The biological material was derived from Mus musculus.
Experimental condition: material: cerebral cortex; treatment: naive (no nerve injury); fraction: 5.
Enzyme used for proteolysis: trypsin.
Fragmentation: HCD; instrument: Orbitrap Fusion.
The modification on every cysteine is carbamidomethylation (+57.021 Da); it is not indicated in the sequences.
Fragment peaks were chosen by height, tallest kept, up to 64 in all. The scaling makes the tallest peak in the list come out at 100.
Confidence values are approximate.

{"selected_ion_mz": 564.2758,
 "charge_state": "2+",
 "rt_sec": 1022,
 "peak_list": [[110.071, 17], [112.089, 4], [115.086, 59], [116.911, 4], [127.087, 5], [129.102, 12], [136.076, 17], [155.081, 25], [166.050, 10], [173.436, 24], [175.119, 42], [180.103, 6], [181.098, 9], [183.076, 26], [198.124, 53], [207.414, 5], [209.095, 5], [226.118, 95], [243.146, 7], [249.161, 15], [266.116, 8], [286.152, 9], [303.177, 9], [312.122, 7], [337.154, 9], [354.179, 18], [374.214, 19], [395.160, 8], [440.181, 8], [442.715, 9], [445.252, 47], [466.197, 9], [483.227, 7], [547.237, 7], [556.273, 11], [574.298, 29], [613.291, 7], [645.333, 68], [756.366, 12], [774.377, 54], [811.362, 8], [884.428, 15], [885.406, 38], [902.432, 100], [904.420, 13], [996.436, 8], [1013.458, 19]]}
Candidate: [+26.0157]-AQQEAEAAQR - 85%
Modified residues: an acetaldehyde adduct on the N-terminus; Calculated monoisotopic mass: 1126.5367 Da; Precursor error: +0.3 ppm; Cleavages seen: 8 of 9; From protein: Tubulin-folding cofactor B (Tbcb, Q9D1E6); Residues: 139-148; Precursor neutral mass: 1126.537 Da
Matched peaks:
902.43 → y8
226.12 → b2
645.33 → y6
774.38 → y7
198.12 → a2
445.25 → y4
175.12 → y1
885.41 → y8-NH3
574.30 → y5
374.21 → y3
1013.46 → y9-NH3
354.18 → b3
884.43 → y8-H2O
756.37 → y7-H2O
286.15 → y2-NH3
337.15 → b3-NH3
442.72 → y8-H2O++
466.20 → b4-NH3
303.18 → y2
483.23 → b4
209.10 → b2-NH3